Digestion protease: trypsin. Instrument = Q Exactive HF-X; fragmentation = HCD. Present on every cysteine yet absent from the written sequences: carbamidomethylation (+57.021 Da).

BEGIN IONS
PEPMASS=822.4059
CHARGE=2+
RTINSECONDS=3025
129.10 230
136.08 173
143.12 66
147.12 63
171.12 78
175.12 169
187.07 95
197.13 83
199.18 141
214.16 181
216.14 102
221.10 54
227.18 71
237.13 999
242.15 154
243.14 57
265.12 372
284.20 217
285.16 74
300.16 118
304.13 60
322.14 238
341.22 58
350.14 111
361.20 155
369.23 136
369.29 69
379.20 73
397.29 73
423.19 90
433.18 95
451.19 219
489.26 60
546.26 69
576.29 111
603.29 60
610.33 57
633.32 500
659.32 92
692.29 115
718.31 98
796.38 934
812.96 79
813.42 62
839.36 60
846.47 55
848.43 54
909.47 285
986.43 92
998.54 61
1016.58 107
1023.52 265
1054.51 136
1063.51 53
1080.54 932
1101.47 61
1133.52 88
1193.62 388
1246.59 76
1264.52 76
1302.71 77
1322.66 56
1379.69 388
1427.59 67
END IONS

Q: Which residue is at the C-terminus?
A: Arginine, symbol R.

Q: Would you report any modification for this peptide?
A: No modification to report.

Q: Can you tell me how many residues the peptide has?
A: 14 residues.

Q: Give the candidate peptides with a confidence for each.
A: TYGELGNIYGSQWR (99%)

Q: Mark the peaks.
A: 237.13 = a2; 796.38 = y6; 1080.54 = y9; 633.32 = y5; 1379.69 = y12; 1193.62 = y10; 265.12 = b2; 909.47 = y7; 1023.52 = y8; 322.14 = b3; 451.19 = b4; 136.08 = Y immonium; 175.12 = y1; 361.20 = y2; 300.16 = GEL internal; 576.29 = y4; 350.14 = YGE internal; 718.31 = b7-NH3; 187.07 = GE internal; 433.18 = b4-H2O; 423.19 = a4; 171.12 = LG internal; 285.16 = LGN internal; 546.26 = b5-H2O; 143.12 = LG-CO internal; 603.29 = b6-H2O; 304.13 = b3-H2O; 489.26 = y3; 243.14 = EL internal; 1322.66 = y11; 848.43 = b8; 221.10 = YG internal; 1063.51 = y9-NH3

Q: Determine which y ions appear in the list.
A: y1, y2, y3, y4, y5, y6, y7, y8, y9, y10, y11 and y12.

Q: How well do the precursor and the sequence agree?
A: +14.2 ppm, based on a calculated m/z of 822.3943.

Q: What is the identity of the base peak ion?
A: The ion observed at m/z 237.13 is a2. It represents the first 2 residues (TY), charge 1+, minus CO.

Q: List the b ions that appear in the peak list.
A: b2, b3, b4 and b8.